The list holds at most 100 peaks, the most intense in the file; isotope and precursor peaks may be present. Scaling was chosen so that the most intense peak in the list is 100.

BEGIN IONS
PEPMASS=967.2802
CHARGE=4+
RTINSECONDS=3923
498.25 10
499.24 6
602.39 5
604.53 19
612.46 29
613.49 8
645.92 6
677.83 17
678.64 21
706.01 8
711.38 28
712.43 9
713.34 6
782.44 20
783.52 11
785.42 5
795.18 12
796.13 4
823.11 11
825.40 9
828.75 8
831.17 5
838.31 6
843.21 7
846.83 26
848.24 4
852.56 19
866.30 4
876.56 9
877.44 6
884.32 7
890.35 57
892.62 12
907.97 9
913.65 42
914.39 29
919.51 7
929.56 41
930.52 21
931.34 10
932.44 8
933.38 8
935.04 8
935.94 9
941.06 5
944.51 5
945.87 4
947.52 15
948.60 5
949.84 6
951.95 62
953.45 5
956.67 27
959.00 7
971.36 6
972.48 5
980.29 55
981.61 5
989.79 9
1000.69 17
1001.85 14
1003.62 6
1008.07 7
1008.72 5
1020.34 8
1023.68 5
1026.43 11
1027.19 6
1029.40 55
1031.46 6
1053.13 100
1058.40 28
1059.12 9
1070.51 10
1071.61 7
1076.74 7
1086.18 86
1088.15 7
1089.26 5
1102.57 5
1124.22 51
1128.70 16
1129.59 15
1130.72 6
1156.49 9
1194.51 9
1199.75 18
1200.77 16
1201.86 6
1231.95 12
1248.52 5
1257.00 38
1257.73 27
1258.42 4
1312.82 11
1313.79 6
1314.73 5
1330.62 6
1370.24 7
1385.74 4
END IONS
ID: (tmt)-VIGTLEEVHM(ox)PQNGINHPGITALAQAFAVNPLLR (0.99)
Chemical formula: C170[13C]4H282N47[15N]O49S; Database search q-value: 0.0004; Protein's organism: Homo sapiens; Order taken from the database: V1-V8, P11-N16, P18-A22, P31-R34
Interpreted peaks: 498.25 y4; 604.53 b9 2+; 612.46 y5; 613.49 y5 iso1; 677.83 b10 2+; 711.38 y6; 712.43 y6 iso1; 782.44 y7; 783.52 y7 iso1; 876.56 y17 2+; 913.65 b24 3+; 929.56 y8; 930.52 y8 iso1; 980.29 b26 3+; 989.79 b16 2+; 1000.69 y9; 1058.40 b17 2+ or y20 2+; 1070.51 b8; 1071.61 b8 iso1; 1128.70 y10; 1199.75 y11; 1200.77 y11 iso1; 1257.00 y24 2+; 1312.82 y12; 1313.79 y12 iso1

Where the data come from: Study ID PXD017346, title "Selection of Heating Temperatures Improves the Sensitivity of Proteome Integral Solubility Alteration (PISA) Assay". The sample analysed here came from Homo sapiens. Sample details: material: cell line lysate. For digestion, trypsin was used. Tandem mass spectra were obtained on Orbitrap Fusion by means of CID fragmentation. Fragment masses are of low resolution, good to about 0.5 m/z.